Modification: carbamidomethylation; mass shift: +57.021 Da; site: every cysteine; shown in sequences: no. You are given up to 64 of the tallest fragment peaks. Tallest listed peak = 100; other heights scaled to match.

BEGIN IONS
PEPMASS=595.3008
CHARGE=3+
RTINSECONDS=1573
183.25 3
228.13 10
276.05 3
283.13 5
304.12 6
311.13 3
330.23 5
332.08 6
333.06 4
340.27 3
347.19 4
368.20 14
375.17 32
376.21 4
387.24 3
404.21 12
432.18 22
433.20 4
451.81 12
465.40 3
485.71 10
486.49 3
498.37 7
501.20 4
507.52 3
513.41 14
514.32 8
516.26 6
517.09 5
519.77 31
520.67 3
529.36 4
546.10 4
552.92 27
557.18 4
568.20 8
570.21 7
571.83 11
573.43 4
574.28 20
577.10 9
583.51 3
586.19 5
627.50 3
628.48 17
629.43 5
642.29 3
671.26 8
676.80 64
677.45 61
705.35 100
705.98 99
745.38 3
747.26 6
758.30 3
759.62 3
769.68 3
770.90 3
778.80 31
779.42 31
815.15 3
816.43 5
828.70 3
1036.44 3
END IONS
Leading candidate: AGVM[Oxidation]GPP[Oxidation]GNRGSTGPAGIR
P(correct): 0.90
Modifications: oxidation on M4 and oxidation on P7
Molecular formula: C72H122N26O25S
Calculated monoisotopic mass: 1782.8795 Da
Matched intensity: 51%
Bond coverage: 10 of 18
Protein match: Collagen alpha-2(I) chain (Col1a2, Q01149)
Location: 420-438
Measured neutral mass: 1782.881 Da
Order taken from the database: A1-G2, G8-R10, S12-T13, P15-R19
Fragment ions: 705.35: y15 2+; 676.80: y14 2+; 375.17: b4; 778.80: y16 2+; 519.77: y16 3+; 552.92: y17 3+; 432.18: b5; 628.48: y13 2+; 513.41: y5; 451.81: y14 3+; 404.21: a5; 571.83: y12 2+ or y18 3+; 485.71: b10 2+; 228.13: b3; 570.21: y6; 376.21: b4 isotope; 529.36: b6; 433.20: b5 isotope; 758.30: y8; 642.29: b7

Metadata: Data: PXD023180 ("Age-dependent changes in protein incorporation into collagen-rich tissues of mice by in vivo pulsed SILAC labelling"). The sample was taken from Mus musculus. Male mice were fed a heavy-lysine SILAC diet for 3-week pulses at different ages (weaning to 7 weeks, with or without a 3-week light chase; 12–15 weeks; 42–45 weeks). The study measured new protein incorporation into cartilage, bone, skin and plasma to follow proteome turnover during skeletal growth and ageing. Experimental condition: treatment: pulsed SILAC heavy lysine diet. The digestion used trypsin. Fragmented using CID. Fragment masses are of low resolution, good to about 0.5 m/z.